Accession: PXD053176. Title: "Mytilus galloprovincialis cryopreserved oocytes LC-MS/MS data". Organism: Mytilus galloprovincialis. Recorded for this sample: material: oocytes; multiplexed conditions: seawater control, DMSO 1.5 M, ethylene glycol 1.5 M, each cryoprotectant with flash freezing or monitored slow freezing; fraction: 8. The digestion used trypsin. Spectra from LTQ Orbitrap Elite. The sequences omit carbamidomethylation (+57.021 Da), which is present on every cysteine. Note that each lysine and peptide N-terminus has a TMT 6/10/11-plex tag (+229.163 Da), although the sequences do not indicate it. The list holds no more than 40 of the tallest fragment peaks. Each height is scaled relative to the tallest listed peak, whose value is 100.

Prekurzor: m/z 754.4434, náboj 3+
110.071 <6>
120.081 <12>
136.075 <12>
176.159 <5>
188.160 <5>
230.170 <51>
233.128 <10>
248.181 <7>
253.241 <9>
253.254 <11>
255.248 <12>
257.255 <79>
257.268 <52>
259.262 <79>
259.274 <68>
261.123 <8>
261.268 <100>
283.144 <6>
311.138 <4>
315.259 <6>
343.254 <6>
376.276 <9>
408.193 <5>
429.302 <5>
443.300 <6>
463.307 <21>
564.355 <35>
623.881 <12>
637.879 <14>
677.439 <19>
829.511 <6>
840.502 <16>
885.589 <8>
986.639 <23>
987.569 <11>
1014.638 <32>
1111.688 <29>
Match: IKANEPYFYITSK, secure, 99%
Modified residues: only the fixed ones
Chemical formula: C99[13C]12H172N19[15N]3O27
Calculated mass: 2260.3076 Da
Precursor mass error: +0.3 ppm
Bonds covered: 10 of 12
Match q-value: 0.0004
Protein: Uncharacterized protein (MGAL_10B015329, A0A8B6FEK6)
Residues: 78-90
Species: Mytilus galloprovincialis
Order taken from the database: K2-N4
Assignments: 120.081 (Imm-F), 136.075 (Imm-Y), 230.170 (intact tag), 315.259 (a1), 343.254 (b1), 376.276 (y1), 408.193 (internal PYF), 443.300 (b4^2), 463.307 (y2), 564.355 (y3), 637.879 (b7^2), 677.439 (y4), 840.502 (y5), 885.589 (b4), 986.639 (a5), 987.569 (y6), 1014.638 (b5), 1111.688 (b6)